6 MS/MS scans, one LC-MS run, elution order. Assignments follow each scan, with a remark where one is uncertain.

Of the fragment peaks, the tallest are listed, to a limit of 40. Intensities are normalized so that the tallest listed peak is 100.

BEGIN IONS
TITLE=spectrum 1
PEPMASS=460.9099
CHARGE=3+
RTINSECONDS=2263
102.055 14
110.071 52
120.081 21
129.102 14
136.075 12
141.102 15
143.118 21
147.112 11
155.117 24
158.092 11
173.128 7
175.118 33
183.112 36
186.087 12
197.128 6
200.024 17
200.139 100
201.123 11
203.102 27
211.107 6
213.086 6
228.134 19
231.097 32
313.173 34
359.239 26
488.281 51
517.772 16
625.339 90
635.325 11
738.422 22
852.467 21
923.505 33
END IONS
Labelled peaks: y1 +R (175.118), y3 +LA (359.239), y4 +E (488.281), y5 +H (625.339), y5^2 (313.173), y6 +I (738.422), y7 +N (852.467), y8 +A (923.505), b2 +NL (228.134), y1-NH3 (158.092), y9-H2O^2 (517.772), b2-NH3 (211.107), a2 (200.139), internal AN (186.087), internal TE-CO (203.102), internal TE-H2O (213.086), internal TE (231.097), imm(E) (102.055), imm(H) (110.071)
Match: NLTEANIHELAR
Est. probability: 99%
Molecular formula: C58H97N19O20; Cleavages seen: 8 of 11; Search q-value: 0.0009

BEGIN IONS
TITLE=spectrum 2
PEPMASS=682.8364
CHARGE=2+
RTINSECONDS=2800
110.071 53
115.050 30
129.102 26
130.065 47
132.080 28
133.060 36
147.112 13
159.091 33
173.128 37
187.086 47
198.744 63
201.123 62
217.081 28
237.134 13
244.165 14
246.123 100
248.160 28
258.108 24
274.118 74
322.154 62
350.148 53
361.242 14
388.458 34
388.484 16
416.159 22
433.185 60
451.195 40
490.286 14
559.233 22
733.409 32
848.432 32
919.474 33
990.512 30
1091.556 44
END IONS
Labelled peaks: y1 +K (147.112), y2 +T (248.160), y3 +I (361.242), y4 +Q[Deamidated] (490.286), y7 +TAA (733.409), y8 +D (848.432), y9 +A (919.474), y10 +A (990.512), y11 +T (1091.556), b2 +SW (274.118), y1-H2O (129.102), a2 (246.123), internal AAD (258.108), imm(W) (159.091)
Match: SWTAADTAAQ[Deamidated]ITK
Est. probability: 98%
Molecular formula: C59H93N15O22; Cleavages seen: 9 of 12; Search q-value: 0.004

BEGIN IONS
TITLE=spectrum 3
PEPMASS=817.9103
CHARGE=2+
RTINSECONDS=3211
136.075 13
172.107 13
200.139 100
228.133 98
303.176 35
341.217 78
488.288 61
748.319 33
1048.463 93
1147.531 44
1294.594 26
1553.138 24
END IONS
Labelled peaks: y3 +GAR (303.176), y8 (748.319), y12 (1048.463), y13 +V (1147.531), y14 +F (1294.594), b2 +[Carbamidomethyl]-GI (228.133), b3 +L (341.217), b4 +F (488.288), a2 (200.139)
Match: [Carbamidomethyl]-GILFVGSGVSGGEDGAR
Est. probability: 40%

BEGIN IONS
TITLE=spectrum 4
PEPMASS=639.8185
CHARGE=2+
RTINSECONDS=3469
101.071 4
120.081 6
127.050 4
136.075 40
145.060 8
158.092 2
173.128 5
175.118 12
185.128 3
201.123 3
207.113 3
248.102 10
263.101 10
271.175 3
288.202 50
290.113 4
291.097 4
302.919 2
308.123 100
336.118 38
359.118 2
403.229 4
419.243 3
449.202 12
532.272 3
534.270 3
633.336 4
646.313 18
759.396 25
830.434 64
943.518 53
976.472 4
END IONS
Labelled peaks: y1 +R (175.118), y2 +L (288.202), y3 +D (403.229), y4 +E (532.272), y5 +N (646.313), y6 +L (759.396), y7 +A (830.434), y8 +L (943.518), b2 +[Carbamidomethyl]-DY (336.118), b3 +L (449.202), y1-NH3 (158.092), y2-NH3 (271.175), a1 (145.060), a2 (308.123), internal LA (185.128), internal NED (359.118), imm(Y) (136.075)
Match: [Carbamidomethyl]-DYLALNEDLR
Est. probability: 35%
Other possibilities: [Carbamidomethyl]-DYIALNEDLR, probability 35%
Leucine and isoleucine cannot be told apart here.

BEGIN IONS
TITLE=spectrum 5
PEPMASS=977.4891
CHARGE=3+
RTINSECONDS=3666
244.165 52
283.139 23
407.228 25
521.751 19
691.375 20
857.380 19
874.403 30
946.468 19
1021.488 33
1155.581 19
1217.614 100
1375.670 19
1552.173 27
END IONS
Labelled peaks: y2 +PK (244.165), y3 +Y (407.228), y6 +GNL (691.375), y9 +SQD (1021.488), y11 +PV (1217.614), y13 +SA (1375.670), b9 (874.403), b12 +PAI (1155.581), b9-NH3 (857.380), internal ANP (283.139)
Match: TAFSANPANPAILSEASAPVSQDGNLYPK
Est. probability: 90%
Molecular formula: C129H200N34O44; Cleavages seen: 8 of 28; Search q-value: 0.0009

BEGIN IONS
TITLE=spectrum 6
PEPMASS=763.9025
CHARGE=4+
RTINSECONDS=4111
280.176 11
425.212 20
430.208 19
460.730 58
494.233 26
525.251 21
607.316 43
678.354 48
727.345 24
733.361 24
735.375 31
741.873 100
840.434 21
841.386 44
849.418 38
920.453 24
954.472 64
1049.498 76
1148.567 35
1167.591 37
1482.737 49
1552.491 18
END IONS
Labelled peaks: y8 (727.345), y9 +N (841.386), y10 +I (954.472), y12 +NV (1167.591), y15 +PAF (1482.737), y15^2 (741.873), b4 (494.233), b5 +L (607.316), b6 +A (678.354), b7 +G (735.375), b8 +N (849.418), b8^2 (425.212), b9 +A (920.453), b9^2 (460.730), b10 +E (1049.498), b10^2 (525.251), b11 +V (1148.567), y15-NH3^2 (733.361), a2 (280.176), internal PAFN (430.208)
Match: [Carbamidomethyl]-HIADLAGNAEVILPVPAFNVINGGSHAGNK
Est. probability: 35%

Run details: Taxonomy: Bos taurus. The study asks how infection with the parasite Theileria annulata changes the protein cargo of extracellular vesicles released by host cells. EV were isolated from a bovine lymphosarcoma cell line (BL20) and the same line infected in vitro with T. annulata (TBL20), with six biological replicates each, and compared by label-free proteomics. Cells incubated 12 h in RPMI with 20% EV-depleted FCS; EV isolated from supernatant by ultracentrifugation, trypsin-digested; nanoLC-MS/MS on Q Exactive HF with Ultimate 3000; label-free quantification in Progenesis QI, Mascot search. Recorded for this sample: strain: TBL20 (BL20 infected with Theileria annulata Hissar); material: extracellular vesicles from culture supernatant; treatment: Theileria annulata infection; time: 12 hours conditioning; medium: RPMI with 20% EV-depleted fetal calf serum; extract: ultracentrifugation EV pellet, tryptic digest. The proteins underwent trypsin digestion.